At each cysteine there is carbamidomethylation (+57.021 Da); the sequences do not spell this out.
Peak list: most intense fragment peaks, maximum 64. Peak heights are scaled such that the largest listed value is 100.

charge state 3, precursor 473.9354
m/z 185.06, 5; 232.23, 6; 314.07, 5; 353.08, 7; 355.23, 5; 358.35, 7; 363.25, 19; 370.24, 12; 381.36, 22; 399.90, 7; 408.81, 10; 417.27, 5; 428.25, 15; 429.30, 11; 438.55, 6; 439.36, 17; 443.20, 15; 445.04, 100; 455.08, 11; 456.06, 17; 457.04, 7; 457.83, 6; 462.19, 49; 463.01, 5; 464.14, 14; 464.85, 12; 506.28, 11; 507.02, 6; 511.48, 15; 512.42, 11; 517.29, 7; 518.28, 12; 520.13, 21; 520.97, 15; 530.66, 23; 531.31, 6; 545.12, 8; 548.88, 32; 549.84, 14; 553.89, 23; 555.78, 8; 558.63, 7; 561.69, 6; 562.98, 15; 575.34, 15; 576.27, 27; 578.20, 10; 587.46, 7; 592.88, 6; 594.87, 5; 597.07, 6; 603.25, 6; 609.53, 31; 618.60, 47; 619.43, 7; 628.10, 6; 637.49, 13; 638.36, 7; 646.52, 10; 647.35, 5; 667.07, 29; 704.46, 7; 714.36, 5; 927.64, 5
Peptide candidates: {"SPEELEKLLPHK": "firm, 99%"}
PTMs: none; Calculated monoisotopic mass: 1418.7769 Da; Share of listed intensity explained: 40%; Backbone bonds with an ion: 7 of 11; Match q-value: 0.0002; From protein: Glucose-6-phosphate isomerase (Gpi, Q6P6V0); Species: Rattus norvegicus
Identified fragments:
- y11^3+, 445.04
- y10^2+, 618.60
- y10-H2O^2+, 609.53
- y11^2+, 667.07
- y9^2+, 553.89
- y3, 381.36
- b9^2+, 520.13
- y3-H2O, 363.25
- b9-H2O^2+, 511.48
- b4, 443.20
- b8^2+, 464.14
- b11^2+, 637.49
- b2, 185.06
- b3, 314.07

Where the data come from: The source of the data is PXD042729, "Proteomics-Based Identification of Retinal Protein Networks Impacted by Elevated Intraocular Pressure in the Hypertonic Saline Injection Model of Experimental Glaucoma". The sample was taken from Rattus norvegicus. Conditions of this sample: strain: Brown Norway; material: retina. Protein cleavage by trypsin. Spectrometer: LTQ Orbitrap Velos. Fragment masses are of low resolution, good to about 0.5 m/z.